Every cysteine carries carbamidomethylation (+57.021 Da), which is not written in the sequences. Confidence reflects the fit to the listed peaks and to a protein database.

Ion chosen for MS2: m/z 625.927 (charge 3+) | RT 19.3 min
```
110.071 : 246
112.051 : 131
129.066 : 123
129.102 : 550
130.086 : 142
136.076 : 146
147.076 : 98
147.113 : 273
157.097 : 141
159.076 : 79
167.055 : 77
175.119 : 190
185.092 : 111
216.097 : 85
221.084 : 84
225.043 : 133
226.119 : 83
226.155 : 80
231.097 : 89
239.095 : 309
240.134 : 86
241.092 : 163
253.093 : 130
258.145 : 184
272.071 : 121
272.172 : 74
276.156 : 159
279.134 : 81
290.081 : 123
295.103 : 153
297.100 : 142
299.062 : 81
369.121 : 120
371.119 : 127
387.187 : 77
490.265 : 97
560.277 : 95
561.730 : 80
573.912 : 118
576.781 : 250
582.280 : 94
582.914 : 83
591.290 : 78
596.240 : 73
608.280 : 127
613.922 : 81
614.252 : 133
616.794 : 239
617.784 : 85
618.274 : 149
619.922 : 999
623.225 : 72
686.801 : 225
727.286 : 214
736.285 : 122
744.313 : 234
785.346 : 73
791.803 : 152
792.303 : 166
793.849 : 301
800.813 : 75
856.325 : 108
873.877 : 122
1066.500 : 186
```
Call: ECVDHLSRDDEDEEK 0.99
Modified residues: only the fixed ones
Calculated mass: 1874.7589 Da
Intensity explained: 53%
Backbone bonds with an ion: 10 of 14
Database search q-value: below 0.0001
Protein: Wings apart-like protein homolog (Wapl, Q65Z40)
Position in protein: 839-853
Species: Mus musculus
Stretches of unproven order: S7-D10, E11-D12
Peak labels: 619.92 [parent-H2O+++]; 129.10 [y1-H2O+]; 793.85 [y13++]; 147.11 [y1+]; 110.07 [immonium H]; 744.31 [y12++]; 686.80 [y11++]; 727.29 [b12-H2O++]; 258.15 [y2-H2O+]; 792.30 [b13-NH3++]; 276.16 [y2+]; 791.80 [b13-H2O++]; 618.27 [y10++]; 130.09 [y1-NH3+]; 614.25 [b10++]; 253.09 [DH internal]; 290.08 [b2+]; 736.29 [b12++]; 272.07 [b2-H2O+]; 856.33 [b14-H2O++]; 582.91 [y14+++]; 561.73 [y9++]; 387.19 [y3-H2O+]; 800.81 [b13++]; 785.35 [y13-NH3++]; 623.23 [b5-H2O+]

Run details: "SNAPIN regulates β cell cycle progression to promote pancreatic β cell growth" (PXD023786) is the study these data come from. Organism of origin: Mus musculus. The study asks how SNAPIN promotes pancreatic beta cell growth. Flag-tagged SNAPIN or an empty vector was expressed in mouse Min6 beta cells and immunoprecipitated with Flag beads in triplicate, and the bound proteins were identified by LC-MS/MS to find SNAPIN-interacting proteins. Sample details: strain: Min6; material: pancreatic beta cell line cells; treatment: anti-Flag pull-down; extract: Flag immunoprecipitation eluate. Proteins were cut into peptides with trypsin. For these measurements the instrument was Orbitrap Fusion Lumos and fragmentation was done by HCD.